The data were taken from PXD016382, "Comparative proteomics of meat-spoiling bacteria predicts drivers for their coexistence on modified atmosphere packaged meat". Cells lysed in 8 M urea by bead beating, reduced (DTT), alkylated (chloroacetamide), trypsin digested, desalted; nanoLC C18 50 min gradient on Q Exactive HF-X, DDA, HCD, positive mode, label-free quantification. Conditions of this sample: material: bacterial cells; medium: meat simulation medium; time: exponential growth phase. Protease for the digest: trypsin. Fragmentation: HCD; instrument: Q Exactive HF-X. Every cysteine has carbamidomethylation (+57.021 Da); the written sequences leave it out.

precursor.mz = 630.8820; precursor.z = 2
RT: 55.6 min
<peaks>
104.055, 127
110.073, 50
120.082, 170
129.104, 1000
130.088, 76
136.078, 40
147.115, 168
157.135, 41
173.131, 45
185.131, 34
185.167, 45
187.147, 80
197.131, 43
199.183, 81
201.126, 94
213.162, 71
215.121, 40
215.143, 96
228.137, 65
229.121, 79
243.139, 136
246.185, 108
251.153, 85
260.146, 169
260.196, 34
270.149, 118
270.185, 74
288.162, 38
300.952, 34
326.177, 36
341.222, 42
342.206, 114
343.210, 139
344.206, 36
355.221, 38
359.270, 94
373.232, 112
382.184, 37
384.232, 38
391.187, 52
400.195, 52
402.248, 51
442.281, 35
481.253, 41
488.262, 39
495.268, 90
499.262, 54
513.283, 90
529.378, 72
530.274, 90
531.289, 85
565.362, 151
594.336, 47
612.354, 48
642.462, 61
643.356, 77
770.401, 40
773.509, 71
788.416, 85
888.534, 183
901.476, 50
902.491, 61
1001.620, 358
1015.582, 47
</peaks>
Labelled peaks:
y1 +K 147.115
y2 +V 246.185
y3 +I 359.270
y5 +GI 529.378
y6 +I 642.462
y7 +M 773.509
y8 +D 888.534
y9 +L 1001.620
y10++ +K 565.362
b2 +MK 260.146
b3 +L 373.232
b4 +D 488.262
b8 902.491
b9 +I 1015.582
y1-H2O 129.104
y1-NH3 130.088
b3-H2O 355.221
imm M 104.055
Sequence: MKLDMIGIIVK
P(correct): 0.99
Next best: none in contention
Modified residues: none; Error: +11.8 ppm; Cleavages seen: 9 of 10; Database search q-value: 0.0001; From protein: VOC family protein (RAK27_09415, A0AAW9K6J8); Protein positions: 1-11; Taxon: Carnobacterium maltaromaticum